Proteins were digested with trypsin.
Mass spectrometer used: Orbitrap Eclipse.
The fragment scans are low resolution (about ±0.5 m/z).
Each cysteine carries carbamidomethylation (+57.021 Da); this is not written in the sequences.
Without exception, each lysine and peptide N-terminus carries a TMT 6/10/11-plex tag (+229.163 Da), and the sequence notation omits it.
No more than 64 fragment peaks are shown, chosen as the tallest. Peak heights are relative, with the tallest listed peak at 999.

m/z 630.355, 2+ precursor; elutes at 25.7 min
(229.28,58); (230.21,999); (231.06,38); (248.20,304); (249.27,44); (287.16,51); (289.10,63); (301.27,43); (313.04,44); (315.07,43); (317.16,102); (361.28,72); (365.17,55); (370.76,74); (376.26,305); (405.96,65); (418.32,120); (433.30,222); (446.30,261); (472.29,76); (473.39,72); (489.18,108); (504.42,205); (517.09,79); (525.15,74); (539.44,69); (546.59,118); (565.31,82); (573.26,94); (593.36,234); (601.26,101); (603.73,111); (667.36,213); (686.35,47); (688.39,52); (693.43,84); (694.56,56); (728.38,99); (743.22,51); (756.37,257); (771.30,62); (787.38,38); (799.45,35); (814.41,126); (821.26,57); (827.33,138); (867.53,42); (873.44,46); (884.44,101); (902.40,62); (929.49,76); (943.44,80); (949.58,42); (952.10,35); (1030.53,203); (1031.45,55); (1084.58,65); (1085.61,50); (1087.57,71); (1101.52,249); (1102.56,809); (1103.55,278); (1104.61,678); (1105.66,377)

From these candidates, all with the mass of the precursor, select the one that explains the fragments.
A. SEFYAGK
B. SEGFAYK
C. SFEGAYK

A, sequence SEFYAGK.

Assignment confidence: 99%
Annotated peaks:
376.26: y1
433.30: y2
504.42: y3
667.36: y4
814.41: y5
943.44: y6
472.29: y6++
317.16: b1
446.30: b2
593.36: b3
756.37: b4
827.33: b5
884.44: b6
289.10: a1
418.32: a2
565.31: a3
728.38: a4
799.45: a5